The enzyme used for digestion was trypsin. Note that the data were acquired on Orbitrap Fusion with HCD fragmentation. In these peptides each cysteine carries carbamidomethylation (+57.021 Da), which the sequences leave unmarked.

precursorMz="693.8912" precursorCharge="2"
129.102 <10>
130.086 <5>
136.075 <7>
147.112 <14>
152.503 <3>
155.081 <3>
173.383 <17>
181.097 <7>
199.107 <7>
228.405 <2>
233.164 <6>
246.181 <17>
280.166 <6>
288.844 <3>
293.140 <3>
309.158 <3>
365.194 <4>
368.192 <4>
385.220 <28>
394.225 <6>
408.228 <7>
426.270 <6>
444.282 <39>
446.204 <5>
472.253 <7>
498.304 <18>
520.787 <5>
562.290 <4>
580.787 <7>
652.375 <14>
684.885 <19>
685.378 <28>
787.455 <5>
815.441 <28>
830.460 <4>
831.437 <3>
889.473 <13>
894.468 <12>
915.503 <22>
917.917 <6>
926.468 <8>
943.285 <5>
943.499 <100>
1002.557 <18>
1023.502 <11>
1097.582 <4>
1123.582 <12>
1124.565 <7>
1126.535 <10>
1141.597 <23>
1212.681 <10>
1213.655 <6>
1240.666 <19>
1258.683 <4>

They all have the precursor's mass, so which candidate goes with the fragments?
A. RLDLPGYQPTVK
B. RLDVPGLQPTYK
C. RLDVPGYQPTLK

Option A, RLDLPGYQPTVK.

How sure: high, 99%
Annotated peaks:
| m/z | ion |
|---|---|
| 129.102 | y1-H2O |
| 130.086 | y1-NH3 |
| 136.075 | Imm-Y |
| 147.112 | y1 |
| 155.081 | PG internal |
| 181.097 | PT-H2O internal |
| 199.107 | PT internal |
| 246.181 | y2 |
| 368.192 | b3-NH3 |
| 385.220 | b3 |
| 408.228 | b7^2+ |
| 426.270 | y4-H2O |
| 444.282 | y4 |
| 446.204 | PGYQ internal |
| 472.253 | b8^2+ |
| 498.304 | b4 |
| 520.787 | b9^2+ |
| 652.375 | b6 |
| 684.885 | p-H2O^2+ |
| 685.378 | p-NH3^2+ |
| 815.441 | b7 |
| 889.473 | y8 |
| 915.503 | a8 |
| 926.468 | b8-NH3 |
| 943.499 | b8 |
| 1002.557 | y9 |
| 1123.582 | b10-H2O |
| 1124.565 | b10-NH3 |
| 1141.597 | b10 |
| 1212.681 | a11 |
| 1213.655 | y11-NH3 |
| 1240.666 | b11 |